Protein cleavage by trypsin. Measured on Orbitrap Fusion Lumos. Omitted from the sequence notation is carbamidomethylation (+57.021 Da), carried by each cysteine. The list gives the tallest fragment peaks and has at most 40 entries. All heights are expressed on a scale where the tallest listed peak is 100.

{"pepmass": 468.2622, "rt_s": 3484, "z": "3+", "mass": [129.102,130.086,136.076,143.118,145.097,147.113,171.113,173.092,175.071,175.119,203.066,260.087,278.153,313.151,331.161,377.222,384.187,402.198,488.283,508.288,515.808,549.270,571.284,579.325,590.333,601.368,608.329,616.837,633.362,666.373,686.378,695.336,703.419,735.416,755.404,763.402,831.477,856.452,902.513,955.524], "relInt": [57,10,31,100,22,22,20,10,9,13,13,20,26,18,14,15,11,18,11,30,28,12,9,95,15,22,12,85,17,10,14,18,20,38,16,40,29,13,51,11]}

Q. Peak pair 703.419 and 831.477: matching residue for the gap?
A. The residue matching the gap of 128.058 is glutamine (Q), residue mass 128.059.

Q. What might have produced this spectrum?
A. AVSDKAQLNVVMK, probability 99%

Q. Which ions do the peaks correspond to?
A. 129.102: y1-H2O | 130.086: y1-NH3 | 143.118: a2 | 147.113: y1 | 171.113: b2 | 175.071: int. SD-CO | 203.066: int. SD | 278.153: y2 | 313.151: int. SDK-H2O | 331.161: int. SDK | 377.222: y3 | 402.198: int. SDKA | 515.808: y9^2 | 590.333: y5 | 608.329: y11-NH3^2 | 616.837: y11^2 | 666.373: y12^2 | 703.419: y6 | 831.477: y7 | 902.513: y8

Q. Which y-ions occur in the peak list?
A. y1, y2, y3, y5, y6, y7, y8, y9, y11 and y12.

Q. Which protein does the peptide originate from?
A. Structural maintenance of chromosomes protein 4 (SMC4, Q12267), residues 924 to 936.